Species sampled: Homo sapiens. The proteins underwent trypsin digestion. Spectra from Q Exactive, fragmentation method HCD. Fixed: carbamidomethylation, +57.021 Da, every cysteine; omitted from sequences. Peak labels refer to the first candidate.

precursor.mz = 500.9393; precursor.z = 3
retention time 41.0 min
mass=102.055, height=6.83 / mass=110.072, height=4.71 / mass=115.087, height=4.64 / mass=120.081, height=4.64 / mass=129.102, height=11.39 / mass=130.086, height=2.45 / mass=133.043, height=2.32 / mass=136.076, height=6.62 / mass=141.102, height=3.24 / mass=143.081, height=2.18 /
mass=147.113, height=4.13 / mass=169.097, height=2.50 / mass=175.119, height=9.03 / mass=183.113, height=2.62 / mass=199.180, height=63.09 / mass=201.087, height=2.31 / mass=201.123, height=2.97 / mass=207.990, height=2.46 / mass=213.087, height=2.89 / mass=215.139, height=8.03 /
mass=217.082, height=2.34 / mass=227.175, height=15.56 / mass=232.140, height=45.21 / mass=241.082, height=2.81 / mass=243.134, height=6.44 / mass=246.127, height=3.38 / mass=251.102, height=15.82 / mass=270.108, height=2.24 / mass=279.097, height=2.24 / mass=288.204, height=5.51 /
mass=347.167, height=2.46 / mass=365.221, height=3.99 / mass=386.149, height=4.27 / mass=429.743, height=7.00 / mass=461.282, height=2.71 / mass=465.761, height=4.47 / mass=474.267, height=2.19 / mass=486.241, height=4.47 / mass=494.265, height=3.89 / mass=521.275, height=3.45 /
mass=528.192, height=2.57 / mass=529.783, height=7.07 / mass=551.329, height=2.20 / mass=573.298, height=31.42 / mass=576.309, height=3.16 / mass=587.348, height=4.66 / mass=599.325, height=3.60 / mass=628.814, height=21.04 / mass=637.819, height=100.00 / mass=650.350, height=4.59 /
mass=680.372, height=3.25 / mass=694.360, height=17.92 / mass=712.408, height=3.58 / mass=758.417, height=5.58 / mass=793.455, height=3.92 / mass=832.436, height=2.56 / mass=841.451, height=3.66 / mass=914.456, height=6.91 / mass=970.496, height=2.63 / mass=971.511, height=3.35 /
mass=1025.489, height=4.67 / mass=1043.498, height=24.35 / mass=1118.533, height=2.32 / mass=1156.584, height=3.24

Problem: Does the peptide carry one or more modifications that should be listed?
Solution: No, none.

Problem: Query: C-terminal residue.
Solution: Residue: arginine (R).

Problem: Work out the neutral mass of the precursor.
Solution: 1499.796 Da, where the mass equals 3 times (m/z − 1.00728).

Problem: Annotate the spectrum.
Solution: 102.06 imm(E); 175.12 y1; 199.18 a2; 201.09 internal AE; 217.08 internal ES; 227.18 b2; 232.14 y2; 243.13 y4-H2O(2+); 347.17 y3; 365.22 y6(2+); 429.74 y7(2+); 486.24 y4-NH3; 494.27 y8(2+); 529.78 y9(2+); 573.30 y10(2+); 599.33 y5-NH3; 628.81 y11-H2O(2+); 637.82 y11(2+); 694.36 y12(2+); 712.41 y6-NH3; 841.45 y7-NH3; 970.50 y8-NH3

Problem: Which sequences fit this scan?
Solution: LIESAEELIRDGR (99%)

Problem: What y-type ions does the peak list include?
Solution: y1, y2, y3, y6, y7, y8, y9, y10, y11 and y12.

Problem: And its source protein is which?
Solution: DnaJ homolog subfamily C member 3 (DNAJC3, Q13217), residues 271 to 283.